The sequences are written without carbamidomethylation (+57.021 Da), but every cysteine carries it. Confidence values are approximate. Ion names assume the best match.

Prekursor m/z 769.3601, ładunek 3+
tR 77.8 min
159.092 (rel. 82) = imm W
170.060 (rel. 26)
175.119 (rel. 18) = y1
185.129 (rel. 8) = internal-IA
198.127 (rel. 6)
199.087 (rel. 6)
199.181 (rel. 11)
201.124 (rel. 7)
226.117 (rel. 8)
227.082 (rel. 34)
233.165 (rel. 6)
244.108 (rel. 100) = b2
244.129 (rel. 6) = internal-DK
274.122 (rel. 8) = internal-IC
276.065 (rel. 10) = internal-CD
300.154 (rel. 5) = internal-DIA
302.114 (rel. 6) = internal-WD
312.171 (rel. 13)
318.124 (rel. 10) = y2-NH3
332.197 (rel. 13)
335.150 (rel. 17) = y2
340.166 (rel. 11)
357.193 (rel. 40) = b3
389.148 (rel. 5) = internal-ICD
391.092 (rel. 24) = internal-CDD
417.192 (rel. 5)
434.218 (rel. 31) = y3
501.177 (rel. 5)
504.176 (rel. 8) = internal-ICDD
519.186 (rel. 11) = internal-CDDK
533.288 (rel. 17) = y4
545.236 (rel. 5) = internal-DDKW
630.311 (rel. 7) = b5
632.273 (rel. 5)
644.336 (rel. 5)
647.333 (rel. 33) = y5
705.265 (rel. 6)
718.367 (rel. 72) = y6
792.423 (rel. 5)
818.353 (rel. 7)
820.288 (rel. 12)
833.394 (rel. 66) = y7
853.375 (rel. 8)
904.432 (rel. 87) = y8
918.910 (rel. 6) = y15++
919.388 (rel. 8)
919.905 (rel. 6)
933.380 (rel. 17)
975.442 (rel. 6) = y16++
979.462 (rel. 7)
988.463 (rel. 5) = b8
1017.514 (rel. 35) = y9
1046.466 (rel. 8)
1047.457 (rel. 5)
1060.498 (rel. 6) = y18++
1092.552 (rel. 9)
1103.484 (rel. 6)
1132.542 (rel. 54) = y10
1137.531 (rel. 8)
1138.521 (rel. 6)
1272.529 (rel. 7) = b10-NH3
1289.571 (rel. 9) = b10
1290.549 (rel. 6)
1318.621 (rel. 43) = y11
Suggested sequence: WGIICDDKWDIADANVVCR
Confidence: very strong
Theoretical neutral mass: 2305.0620 Da
Precursor error: -1.5 ppm
Explained intensity: 75%
Cleavages seen: 16 of 18
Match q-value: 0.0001
Protein's organism: Dreissena polymorpha

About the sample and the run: The sample was obtained from Dreissena polymorpha. Proteins were proteolysed with trypsin. Measurements were performed with Q Exactive HF as the instrument.